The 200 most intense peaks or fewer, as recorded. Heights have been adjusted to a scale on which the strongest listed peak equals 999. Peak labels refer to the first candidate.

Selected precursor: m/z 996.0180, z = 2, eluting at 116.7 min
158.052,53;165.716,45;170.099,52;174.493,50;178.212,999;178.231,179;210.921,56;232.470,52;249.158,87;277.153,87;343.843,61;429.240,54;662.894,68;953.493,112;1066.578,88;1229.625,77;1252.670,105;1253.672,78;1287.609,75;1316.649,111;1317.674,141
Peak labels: 953.493 -> y7, 1066.578 -> y8, 1229.625 -> y9, 1316.649 -> y10, 277.153 -> b2, 249.158 -> a2
Leading candidate: YLLDGISYLLQM[+15.9949]LNYR (prob. 0.90)
Modifications: oxidation on M12
Chemical formula: C92H143N21O26S
Calculated monoisotopic mass: 1990.0234 Da
Backbone bonds with an ion: 5 of 15
Protein: RAB7A-interacting MON1-CCZ1 complex subunit 1 (RIMOC1, A6NDU8)
Protein positions: 163-178
Precursor neutral mass: 1990.021 Da
Residues the ladder does not order: Y1-L2, L3-I6, L10-R16

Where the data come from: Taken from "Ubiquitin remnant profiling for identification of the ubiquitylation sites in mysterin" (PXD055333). The sample was obtained from Homo sapiens. The sample: strain: HEK293T; material: cells; genotype: mysterin RING finger and RZ finger mutant (H4014N/H4509A) overexpression; extract: K-ε-GG ubiquitin remnant peptide enrichment. The digestion used trypsin. Acquired on Orbitrap Fusion Lumos with HCD.